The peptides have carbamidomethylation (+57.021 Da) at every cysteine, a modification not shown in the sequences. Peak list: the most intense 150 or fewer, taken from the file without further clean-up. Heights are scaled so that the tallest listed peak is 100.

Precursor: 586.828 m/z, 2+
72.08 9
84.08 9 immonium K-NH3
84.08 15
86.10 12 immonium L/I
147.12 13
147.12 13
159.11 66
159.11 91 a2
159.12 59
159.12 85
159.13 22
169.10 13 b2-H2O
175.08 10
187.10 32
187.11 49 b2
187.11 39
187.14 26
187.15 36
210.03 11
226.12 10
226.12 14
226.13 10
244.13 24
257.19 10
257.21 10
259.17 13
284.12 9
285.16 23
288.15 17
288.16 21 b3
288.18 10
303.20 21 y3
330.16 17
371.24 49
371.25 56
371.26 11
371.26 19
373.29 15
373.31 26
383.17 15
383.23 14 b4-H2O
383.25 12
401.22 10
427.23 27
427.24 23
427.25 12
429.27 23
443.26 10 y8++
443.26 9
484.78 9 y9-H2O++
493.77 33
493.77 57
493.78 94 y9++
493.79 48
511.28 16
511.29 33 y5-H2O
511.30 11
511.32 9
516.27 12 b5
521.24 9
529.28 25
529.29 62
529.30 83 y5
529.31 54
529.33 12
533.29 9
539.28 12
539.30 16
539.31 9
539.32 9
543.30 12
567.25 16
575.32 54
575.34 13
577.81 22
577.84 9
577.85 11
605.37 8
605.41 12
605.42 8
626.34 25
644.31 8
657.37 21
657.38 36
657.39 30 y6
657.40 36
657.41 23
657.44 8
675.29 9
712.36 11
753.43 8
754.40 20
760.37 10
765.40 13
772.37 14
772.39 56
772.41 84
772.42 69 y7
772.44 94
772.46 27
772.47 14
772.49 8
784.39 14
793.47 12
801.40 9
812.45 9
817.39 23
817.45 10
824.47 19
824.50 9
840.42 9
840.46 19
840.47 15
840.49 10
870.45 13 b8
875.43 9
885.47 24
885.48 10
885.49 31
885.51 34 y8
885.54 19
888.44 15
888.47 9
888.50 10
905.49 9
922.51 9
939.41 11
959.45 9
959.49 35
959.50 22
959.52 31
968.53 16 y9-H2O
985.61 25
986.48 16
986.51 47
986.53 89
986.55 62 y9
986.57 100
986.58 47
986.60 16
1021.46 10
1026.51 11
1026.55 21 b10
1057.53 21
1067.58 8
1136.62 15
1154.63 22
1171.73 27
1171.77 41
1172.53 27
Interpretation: SVTIDKPEGVK (confidence 99%)
Mods: none
Formula: C51H89N13O18
Monoisotopic mass: 1171.6449 Da
Explained intensity: 20%
Backbone bonds with an ion: 7 of 10
Observed mass: 1171.641 Da
Residues the ladder does not order: S1-V2, P7-E8, G9-V10

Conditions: Sample from Streptomyces globisporus. Mycelium sonicated in ammonium bicarbonate, TCA/acetone precipitation, DTT reduction, iodoacetamide alkylation, trypsin/LysC digestion; microflow C18 LC (90 min gradient) on a TripleTOF 5600, positive ESI, data-dependent acquisition. Sample details: material: mycelium; setting: rhizosphere isolate of wild medicinal plants; medium: ISP-4 broth; time: 3 days growth; extract: intracellular proteins, tryptic digest. Protease: trypsin. Recorded on TripleTOF 5600.